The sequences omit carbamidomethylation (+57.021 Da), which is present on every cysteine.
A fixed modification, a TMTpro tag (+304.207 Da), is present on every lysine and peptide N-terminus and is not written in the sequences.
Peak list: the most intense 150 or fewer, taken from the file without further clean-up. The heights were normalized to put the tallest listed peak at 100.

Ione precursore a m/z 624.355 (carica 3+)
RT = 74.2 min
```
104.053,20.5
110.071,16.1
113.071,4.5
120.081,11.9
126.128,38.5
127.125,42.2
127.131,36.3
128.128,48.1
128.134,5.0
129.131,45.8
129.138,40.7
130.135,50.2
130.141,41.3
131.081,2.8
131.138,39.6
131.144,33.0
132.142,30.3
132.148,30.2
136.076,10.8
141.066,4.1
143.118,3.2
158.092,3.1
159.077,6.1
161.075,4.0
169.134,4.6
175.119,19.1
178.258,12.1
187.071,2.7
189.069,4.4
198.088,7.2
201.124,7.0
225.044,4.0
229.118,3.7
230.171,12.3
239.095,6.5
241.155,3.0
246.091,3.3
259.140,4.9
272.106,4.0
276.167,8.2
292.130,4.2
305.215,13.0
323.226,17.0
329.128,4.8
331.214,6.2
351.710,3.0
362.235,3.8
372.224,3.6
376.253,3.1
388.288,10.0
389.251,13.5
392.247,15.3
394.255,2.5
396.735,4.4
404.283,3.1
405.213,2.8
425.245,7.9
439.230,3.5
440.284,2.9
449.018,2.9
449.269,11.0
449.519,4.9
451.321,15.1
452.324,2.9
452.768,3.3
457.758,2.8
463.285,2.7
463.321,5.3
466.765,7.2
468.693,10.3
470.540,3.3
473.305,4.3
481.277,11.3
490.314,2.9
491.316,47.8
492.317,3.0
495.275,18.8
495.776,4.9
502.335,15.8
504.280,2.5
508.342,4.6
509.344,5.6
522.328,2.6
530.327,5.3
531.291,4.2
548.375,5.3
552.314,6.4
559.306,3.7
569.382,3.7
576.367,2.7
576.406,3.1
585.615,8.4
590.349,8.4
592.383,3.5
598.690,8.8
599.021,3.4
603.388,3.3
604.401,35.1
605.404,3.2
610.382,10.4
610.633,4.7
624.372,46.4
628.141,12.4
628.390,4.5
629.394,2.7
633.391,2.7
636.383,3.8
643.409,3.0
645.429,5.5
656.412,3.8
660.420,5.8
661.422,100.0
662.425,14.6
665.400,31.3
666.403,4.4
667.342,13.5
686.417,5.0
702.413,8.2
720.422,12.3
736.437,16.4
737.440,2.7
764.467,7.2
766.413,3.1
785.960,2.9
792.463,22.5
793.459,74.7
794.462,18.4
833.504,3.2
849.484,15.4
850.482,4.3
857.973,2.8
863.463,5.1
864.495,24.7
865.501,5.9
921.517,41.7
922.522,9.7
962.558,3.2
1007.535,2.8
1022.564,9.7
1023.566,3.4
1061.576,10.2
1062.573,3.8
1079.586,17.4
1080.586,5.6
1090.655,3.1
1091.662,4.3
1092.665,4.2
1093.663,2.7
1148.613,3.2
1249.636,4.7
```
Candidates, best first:
- SVIGMGTGAGAYILTR, 0.99
Formula: C76[13C]7H140N20[15N]2O24S
Theoretical neutral mass: 1870.0307 Da
Explained intensity: 69%
Cleavages seen: 15 of 15
Protein: Protein NDRG1 (Ndrg1, Q62433)
Assignments:
m/z 175.12: y1
m/z 276.17: y2
m/z 389.25: y3
m/z 502.34: y4
m/z 665.40: y5
m/z 736.44: y6
m/z 793.46: y7
m/z 864.50: y8
m/z 921.52: y9
m/z 1022.56: y10
m/z 1079.59: y11
m/z 392.25: b1
m/z 491.32: b2
m/z 604.40: b3
m/z 661.42: b4
m/z 792.46: b5
m/z 849.48: b6
m/z 158.09: y1-NH3
m/z 259.14: y2-NH3
m/z 372.22: y3-NH3
m/z 1061.58: y11-H2O
m/z 531.29: y11-H2O++
m/z 1249.64: y13-H2O
m/z 473.31: b2-H2O
m/z 643.41: b4-H2O
m/z 463.32: a2
m/z 576.41: a3
m/z 764.47: a5
m/z 131.08: internal-GT-CO
m/z 141.07: internal-GT-H2O
m/z 159.08: internal-GT
m/z 161.08: internal-GM-CO
m/z 189.07: internal-GM
m/z 246.09: internal-GMG
m/z 292.13: internal-GAY
m/z 405.21: internal-GAYI
m/z 104.05: imm M
m/z 136.08: imm Y
m/z 305.22: intact tag
m/z 126.13: reporter ion
m/z 127.13: reporter ion
m/z 127.13: reporter ion
m/z 128.13: reporter ion
m/z 128.13: reporter ion
m/z 129.13: reporter ion
m/z 129.14: reporter ion
m/z 130.14: reporter ion
m/z 130.14: reporter ion
m/z 131.14: reporter ion
m/z 131.14: reporter ion
m/z 132.14: reporter ion
m/z 132.15: reporter ion
m/z 492.32: b2 13C
m/z 605.40: b3 13C
m/z 662.43: b4 13C
m/z 666.40: y5 13C
m/z 737.44: y6 13C
m/z 794.46: y7 13C
m/z 850.48: b6 13C
m/z 865.50: y8 13C
m/z 922.52: y9 13C
m/z 1023.57: y10 13C
m/z 1062.57: y11-H2O 13C
m/z 1080.59: y11 13C

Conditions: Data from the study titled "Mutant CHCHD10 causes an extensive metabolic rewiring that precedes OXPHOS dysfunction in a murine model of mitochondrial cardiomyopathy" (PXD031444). Species of origin: Mus musculus. Recorded for this sample: material: heart. Digest: trypsin. The spectra come from Orbitrap Fusion Lumos, and fragmentation was by HCD.